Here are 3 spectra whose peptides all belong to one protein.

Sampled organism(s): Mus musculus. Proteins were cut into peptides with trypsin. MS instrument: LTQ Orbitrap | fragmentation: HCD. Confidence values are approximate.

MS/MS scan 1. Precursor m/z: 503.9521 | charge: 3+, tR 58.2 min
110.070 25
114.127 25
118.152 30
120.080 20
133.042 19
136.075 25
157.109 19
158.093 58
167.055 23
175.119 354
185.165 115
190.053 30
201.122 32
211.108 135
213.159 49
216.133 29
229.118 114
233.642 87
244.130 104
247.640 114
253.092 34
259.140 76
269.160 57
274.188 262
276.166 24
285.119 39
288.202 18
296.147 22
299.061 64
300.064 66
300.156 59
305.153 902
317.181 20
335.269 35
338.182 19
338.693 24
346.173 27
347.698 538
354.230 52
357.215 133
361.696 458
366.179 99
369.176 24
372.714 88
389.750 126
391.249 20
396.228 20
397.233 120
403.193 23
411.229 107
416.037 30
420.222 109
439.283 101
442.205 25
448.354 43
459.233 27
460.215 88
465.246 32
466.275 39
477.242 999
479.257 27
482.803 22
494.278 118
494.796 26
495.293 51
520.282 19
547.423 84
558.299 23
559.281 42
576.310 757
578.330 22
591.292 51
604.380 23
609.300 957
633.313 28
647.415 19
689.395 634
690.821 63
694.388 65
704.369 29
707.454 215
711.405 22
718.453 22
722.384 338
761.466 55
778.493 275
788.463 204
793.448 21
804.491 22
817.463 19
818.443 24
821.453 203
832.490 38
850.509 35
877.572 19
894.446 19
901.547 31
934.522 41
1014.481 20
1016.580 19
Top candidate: [+28.0313]-SQIHDIVLVGGSTR
Estimated probability: 0.90
Annotated peaks: 110.070 (H immonium); 157.109 (y1-H2O); 158.093 (y1-NH3); 175.119 (y1); 185.165 (internal IV-CO); 201.122 (internal DI-CO); 213.159 (internal IV); 216.133 (a2); 229.118 (internal DI); 244.130 (b2); 247.640 (b4++); 253.092 (internal HD); 259.140 (y2-NH3); 276.166 (y2); 296.147 (b5-H2O++); 305.153 (b5++); 346.173 (y3-NH3); 357.215 (b3); 361.696 (b6++); 366.179 (internal IHD); 403.193 (y4-NH3); 411.229 (b7++); 420.222 (y4); 459.233 (y5-H2O); 460.215 (y5-NH3); 465.246 (internal HDIV); 466.275 (a4); 477.242 (y5); 494.278 (b4); 558.299 (y6-H2O); 559.281 (y6-NH3); 576.310 (y6); 591.292 (b5-H2O); 609.300 (b5); 689.395 (y7); 694.388 (a6); 704.369 (b6-H2O); 722.384 (b6); 788.463 (y8); 821.453 (b7); 901.547 (y9); 1016.580 (y10)

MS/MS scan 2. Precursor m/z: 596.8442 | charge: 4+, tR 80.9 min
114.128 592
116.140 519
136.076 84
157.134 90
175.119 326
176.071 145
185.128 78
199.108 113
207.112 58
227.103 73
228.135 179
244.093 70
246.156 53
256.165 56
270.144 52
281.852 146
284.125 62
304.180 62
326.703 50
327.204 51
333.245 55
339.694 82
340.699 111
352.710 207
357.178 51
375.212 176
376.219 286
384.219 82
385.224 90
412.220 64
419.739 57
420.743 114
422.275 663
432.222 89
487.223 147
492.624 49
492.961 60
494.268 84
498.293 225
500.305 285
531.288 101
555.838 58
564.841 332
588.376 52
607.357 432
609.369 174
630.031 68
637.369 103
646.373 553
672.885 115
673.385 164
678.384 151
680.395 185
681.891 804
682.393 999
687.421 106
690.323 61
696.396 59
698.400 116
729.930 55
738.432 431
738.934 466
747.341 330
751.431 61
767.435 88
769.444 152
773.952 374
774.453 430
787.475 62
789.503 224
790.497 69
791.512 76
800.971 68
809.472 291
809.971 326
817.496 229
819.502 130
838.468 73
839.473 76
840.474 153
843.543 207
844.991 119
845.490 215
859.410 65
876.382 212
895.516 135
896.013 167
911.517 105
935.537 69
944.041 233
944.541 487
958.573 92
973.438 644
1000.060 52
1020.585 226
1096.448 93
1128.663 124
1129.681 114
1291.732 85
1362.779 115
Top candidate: [+28.0313]-IINEPTAAAIAYGLDK[+28.0313]K[+28.0313]VGAER
Estimated probability: 0.90
Annotated peaks: 114.128 (a1); 136.076 (Y immonium); 157.134 (internal AI-CO); 175.119 (y1); 185.128 (internal AI); 199.108 (internal PT); 227.103 (internal EP); 228.135 (internal IN); 244.093 (internal NE); 256.165 (internal AAI); 270.144 (internal PTA); 281.852 (y7+++); 327.204 (internal AAAI); 357.178 (internal INE); 412.220 (internal PTAAA); 422.275 (y7++); 432.222 (y4); 492.624 (y13+++); 492.961 (y13+++ iso1); 498.293 (b4); 531.288 (y5); 555.838 (y10-H2O++); 564.841 (y10++); 637.369 (y11-H2O++); 646.373 (y11++); 672.885 (y12-H2O++); 673.385 (y12-NH3++); 678.384 (b6-H2O); 681.891 (y12++); 682.393 (y12++ iso1); 687.421 (y6); 696.396 (b6); 738.432 (y13++); 738.934 (y13++ iso1); 767.435 (b7); 773.952 (y14++); 774.453 (y14++ iso1); 809.472 (y15++); 809.971 (y15++ iso1); 838.468 (b8); 839.473 (b8 iso1); 840.474 (b16-H2O++); 843.543 (y7); 844.991 (y16++); 845.490 (y16++ iso1); 895.516 (y17++); 896.013 (y17++ iso1); 935.537 (y18-NH3++); 944.041 (y18++); 944.541 (y18++ iso1); 958.573 (y8); 1000.060 (y19-NH3++); 1291.732 (y11); 1362.779 (y12)

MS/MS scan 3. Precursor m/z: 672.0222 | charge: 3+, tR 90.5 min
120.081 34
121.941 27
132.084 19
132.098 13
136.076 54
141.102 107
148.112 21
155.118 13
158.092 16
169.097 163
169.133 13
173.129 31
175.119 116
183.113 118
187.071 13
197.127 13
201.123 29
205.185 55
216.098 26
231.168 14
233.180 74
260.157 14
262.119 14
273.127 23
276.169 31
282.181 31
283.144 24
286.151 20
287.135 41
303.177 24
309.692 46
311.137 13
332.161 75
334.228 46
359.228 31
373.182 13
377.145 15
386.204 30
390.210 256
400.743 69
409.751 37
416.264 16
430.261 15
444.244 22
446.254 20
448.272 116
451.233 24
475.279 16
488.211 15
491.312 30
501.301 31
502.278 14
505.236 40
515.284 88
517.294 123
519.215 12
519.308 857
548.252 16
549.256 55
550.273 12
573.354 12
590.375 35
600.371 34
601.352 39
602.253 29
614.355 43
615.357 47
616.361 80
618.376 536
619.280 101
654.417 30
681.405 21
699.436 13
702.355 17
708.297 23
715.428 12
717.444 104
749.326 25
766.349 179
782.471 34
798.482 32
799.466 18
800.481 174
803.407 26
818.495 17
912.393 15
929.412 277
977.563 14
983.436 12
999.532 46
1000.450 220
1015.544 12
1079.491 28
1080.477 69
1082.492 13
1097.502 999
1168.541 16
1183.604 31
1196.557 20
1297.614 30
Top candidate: [+32.0564]-TVTNAVVTVPAYFNDSQR
Estimated probability: 0.90
Annotated peaks: 120.081 (F immonium); 136.076 (Y immonium); 141.102 (internal PA-CO); 158.092 (y1-NH3); 169.097 (internal PA); 169.133 (internal VP-CO); 173.129 (internal VT-CO); 175.119 (y1); 183.113 (internal VT-H2O); 197.127 (internal VP); 201.123 (internal VT); 205.185 (a2); 216.098 (internal TN); 233.180 (b2); 262.119 (internal FN); 283.144 (internal YF-CO); 286.151 (y2-NH3); 287.135 (internal TNA); 303.177 (y2); 311.137 (internal YF); 332.161 (internal PAY); 334.228 (b3); 373.182 (y3-NH3); 377.145 (internal FND); 386.204 (internal VTNA); 390.210 (y3); 430.261 (b4-H2O); 448.272 (b4); 488.211 (y4-NH3); 491.312 (a5); 501.301 (b5-H2O); 502.278 (b5-NH3); 505.236 (y4); 519.308 (b5); 549.256 (y9++); 600.371 (b6-H2O); 601.352 (b6-NH3); 602.253 (y5-NH3); 618.376 (b6); 619.280 (y5); 699.436 (b7-H2O); 708.297 (internal PAYFND); 717.444 (b7); 749.326 (y6-NH3); 766.349 (y6); 800.481 (b8-H2O); 818.495 (b8); 912.393 (y7-NH3); 929.412 (y7); 1000.450 (y8); 1079.491 (y9-H2O); 1080.477 (y9-NH3); 1097.502 (y9); 1297.614 (y11)

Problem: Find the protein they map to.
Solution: Heat shock cognate 71 kDa protein (Hspa8, P63017).

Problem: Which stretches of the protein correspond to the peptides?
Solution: TVTNAVVTVPAYFNDSQR (138-155), IINEPTAAAIAYGLDKKVGAER (172-193), SQIHDIVLVGGSTR (329-342).

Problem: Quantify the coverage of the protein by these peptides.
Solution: 54 of the 646 residues, or 8%.